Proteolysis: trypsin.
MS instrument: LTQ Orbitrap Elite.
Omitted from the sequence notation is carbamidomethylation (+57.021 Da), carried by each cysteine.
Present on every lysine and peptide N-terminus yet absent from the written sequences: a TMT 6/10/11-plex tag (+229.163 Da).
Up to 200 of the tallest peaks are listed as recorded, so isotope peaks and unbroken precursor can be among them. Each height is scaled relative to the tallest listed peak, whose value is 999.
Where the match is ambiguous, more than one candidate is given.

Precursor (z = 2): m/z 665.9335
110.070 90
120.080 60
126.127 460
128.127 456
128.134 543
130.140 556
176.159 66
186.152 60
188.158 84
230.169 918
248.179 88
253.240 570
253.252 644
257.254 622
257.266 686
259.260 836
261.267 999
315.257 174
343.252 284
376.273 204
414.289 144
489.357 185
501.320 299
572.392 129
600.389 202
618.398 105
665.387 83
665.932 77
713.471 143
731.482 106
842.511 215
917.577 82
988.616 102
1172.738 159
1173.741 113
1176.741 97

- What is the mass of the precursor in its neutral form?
  1329.852 Da, calculated as (m/z − 1.00728) × 2.

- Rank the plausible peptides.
  LASVLELK (0.99)

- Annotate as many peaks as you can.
  376.273: y1
489.357: y2
618.398: y3
731.482: y4
917.577: y6
988.616: y7
343.252: b1
414.289: b2
501.320: b3
600.389: b4
713.471: b5
842.511: b6
315.257: a1
572.392: a4
665.932: p^2
230.169: cleaved tag
126.127: reporter
128.127: reporter
128.134: reporter
130.140: reporter